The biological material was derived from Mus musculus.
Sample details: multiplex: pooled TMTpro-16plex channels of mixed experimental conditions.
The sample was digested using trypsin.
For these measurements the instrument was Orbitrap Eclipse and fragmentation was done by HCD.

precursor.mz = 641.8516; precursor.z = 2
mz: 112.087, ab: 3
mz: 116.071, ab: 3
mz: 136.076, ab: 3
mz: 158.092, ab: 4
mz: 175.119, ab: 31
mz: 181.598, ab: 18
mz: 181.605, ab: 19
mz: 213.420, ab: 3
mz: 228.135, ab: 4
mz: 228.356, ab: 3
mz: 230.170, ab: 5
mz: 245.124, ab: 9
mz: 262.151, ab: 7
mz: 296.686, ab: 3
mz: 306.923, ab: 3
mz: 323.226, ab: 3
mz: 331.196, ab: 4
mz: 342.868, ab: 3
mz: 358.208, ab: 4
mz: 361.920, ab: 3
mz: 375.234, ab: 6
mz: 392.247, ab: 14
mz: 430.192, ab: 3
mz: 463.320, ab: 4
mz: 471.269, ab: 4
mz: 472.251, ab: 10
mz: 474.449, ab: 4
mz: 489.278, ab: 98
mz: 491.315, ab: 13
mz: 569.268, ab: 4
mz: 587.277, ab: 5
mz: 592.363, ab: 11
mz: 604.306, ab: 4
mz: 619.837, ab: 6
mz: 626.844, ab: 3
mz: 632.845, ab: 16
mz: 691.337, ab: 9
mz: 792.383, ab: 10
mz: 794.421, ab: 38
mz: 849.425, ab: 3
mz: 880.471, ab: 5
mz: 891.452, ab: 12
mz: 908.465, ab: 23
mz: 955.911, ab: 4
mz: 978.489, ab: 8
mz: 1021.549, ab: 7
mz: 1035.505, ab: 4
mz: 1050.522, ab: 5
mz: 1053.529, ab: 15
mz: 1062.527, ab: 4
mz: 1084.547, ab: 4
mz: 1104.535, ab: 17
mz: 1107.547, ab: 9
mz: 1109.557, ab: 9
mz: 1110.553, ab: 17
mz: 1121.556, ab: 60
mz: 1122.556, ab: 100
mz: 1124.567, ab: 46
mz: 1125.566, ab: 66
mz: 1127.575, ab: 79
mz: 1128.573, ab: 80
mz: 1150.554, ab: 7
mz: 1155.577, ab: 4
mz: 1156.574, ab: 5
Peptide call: [TMTpro]-SVTSDNLSR
How sure: high
Modifications: a TMTpro tag on the N-terminus
Elemental formula: C46[13C]7H92N14[15N]2O20
Intensity explained: 35%
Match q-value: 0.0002
Taxon: Mus musculus
Cleavage: one end was not made by the enzyme
Ion assignments:
mz: 112.087, ab: 3, assignment: R-NH3 immonium
mz: 116.071, ab: 3, assignment: none
mz: 136.076, ab: 3, assignment: none
mz: 158.092, ab: 4, assignment: y(1)-NH3
mz: 175.119, ab: 31, assignment: y(1)
mz: 181.598, ab: 18, assignment: none
mz: 181.605, ab: 19, assignment: none
mz: 213.420, ab: 3, assignment: none
mz: 228.135, ab: 4, assignment: none
mz: 228.356, ab: 3, assignment: none
mz: 230.170, ab: 5, assignment: none
mz: 245.124, ab: 9, assignment: y(2)-NH3
mz: 262.151, ab: 7, assignment: y(2)
mz: 296.686, ab: 3, assignment: none
mz: 306.923, ab: 3, assignment: none
mz: 323.226, ab: 3, assignment: none
mz: 331.196, ab: 4, assignment: none
mz: 342.868, ab: 3, assignment: none
mz: 358.208, ab: 4, assignment: y(3)-NH3
mz: 361.920, ab: 3, assignment: none
mz: 375.234, ab: 6, assignment: y(3)
mz: 392.247, ab: 14, assignment: b(1)
mz: 430.192, ab: 3, assignment: int. SDNL
mz: 463.320, ab: 4, assignment: a(2)
mz: 471.269, ab: 4, assignment: y(4)-H2O
mz: 472.251, ab: 10, assignment: y(4)-NH3
mz: 474.449, ab: 4, assignment: none
mz: 489.278, ab: 98, assignment: y(4)
mz: 491.315, ab: 13, assignment: b(2)
mz: 569.268, ab: 4, assignment: none
mz: 587.277, ab: 5, assignment: y(5)-NH3
mz: 592.363, ab: 11, assignment: b(3)
mz: 604.306, ab: 4, assignment: y(5)
mz: 619.837, ab: 6, assignment: none
mz: 626.844, ab: 3, assignment: none
mz: 632.845, ab: 16, assignment: precursor-H2O++
mz: 691.337, ab: 9, assignment: y(6)
mz: 792.383, ab: 10, assignment: y(7)
mz: 794.421, ab: 38, assignment: b(5)
mz: 849.425, ab: 3, assignment: none
mz: 880.471, ab: 5, assignment: a(6)
mz: 891.452, ab: 12, assignment: y(8)
mz: 908.465, ab: 23, assignment: b(6)
mz: 955.911, ab: 4, assignment: none
mz: 978.489, ab: 8, assignment: none
mz: 1021.549, ab: 7, assignment: b(7)
mz: 1035.505, ab: 4, assignment: none
mz: 1050.522, ab: 5, assignment: none
mz: 1053.529, ab: 15, assignment: none
mz: 1062.527, ab: 4, assignment: none
mz: 1084.547, ab: 4, assignment: none
mz: 1104.535, ab: 17, assignment: none
mz: 1107.547, ab: 9, assignment: none
mz: 1109.557, ab: 9, assignment: none
mz: 1110.553, ab: 17, assignment: none
mz: 1121.556, ab: 60, assignment: none
mz: 1122.556, ab: 100, assignment: none
mz: 1124.567, ab: 46, assignment: none
mz: 1125.566, ab: 66, assignment: none
mz: 1127.575, ab: 79, assignment: none
mz: 1128.573, ab: 80, assignment: none
mz: 1150.554, ab: 7, assignment: none
mz: 1155.577, ab: 4, assignment: none
mz: 1156.574, ab: 5, assignment: none